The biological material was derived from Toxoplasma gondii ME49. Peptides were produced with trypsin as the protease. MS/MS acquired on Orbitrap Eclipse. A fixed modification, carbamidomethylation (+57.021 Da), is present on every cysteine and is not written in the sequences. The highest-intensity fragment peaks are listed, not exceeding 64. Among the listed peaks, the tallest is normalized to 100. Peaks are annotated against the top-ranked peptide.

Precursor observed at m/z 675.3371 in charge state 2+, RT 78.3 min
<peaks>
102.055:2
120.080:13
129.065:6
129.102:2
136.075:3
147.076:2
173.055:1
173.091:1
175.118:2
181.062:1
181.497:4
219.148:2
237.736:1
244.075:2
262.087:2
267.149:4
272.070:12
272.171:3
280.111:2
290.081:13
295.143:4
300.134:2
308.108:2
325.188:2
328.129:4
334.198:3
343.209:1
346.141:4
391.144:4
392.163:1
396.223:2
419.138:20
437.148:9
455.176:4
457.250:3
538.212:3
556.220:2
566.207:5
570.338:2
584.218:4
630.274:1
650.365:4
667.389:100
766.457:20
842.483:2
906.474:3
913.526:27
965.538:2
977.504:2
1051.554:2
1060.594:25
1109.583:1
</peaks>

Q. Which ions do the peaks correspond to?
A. a1 (102.06) | Imm-F (120.08) | y1 (175.12) | a2 (262.09) | int FF-CO (267.15) | b2-H2O (272.07) | y2 (272.17) | int CF-CO (280.11) | b2 (290.08) | int FF (295.14) | int CF (308.11) | int PIN (325.19) | y6²⁺ (334.20) | y3 (343.21) | int PINA (396.22) | b3-H2O (419.14) | b3 (437.15) | int CFF (455.18) | y4 (457.25) | a4 (556.22) | b4-H2O (566.21) | y5 (570.34) | b4 (584.22) | y6-NH3 (650.37) | y6 (667.39) | y7 (766.46) | y8 (913.53) | y9 (1060.59)

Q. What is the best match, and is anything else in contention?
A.
* ECFFVPINAPR	near certain